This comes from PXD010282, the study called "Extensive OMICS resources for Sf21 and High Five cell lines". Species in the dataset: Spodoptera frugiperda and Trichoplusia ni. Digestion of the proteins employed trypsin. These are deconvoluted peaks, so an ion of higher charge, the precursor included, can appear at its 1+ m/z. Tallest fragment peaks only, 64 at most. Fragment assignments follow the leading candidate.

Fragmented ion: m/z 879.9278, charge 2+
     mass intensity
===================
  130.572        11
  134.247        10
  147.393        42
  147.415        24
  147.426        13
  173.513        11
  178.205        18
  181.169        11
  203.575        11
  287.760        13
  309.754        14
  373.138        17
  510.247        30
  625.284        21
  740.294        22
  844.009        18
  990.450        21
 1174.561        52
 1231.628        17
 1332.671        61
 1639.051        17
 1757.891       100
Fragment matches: y(4) = 510.247, y(5) = 625.284, y(6) = 740.294, y(8) = 990.450, y(10) = 1174.561, b(3) = 373.138
Plausible peptides:
1) EDQVIALHIDN[Deamidated]GFMR (0.90)
Mods: deamidation on N11 | Molecular formula: C76H119N21O25S | Calculated monoisotopic mass: 1757.8407 Da | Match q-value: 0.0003 | Residues the ladder does not order: E1-Q3, V4-I5, A6-L7, H8-I9, G12-R15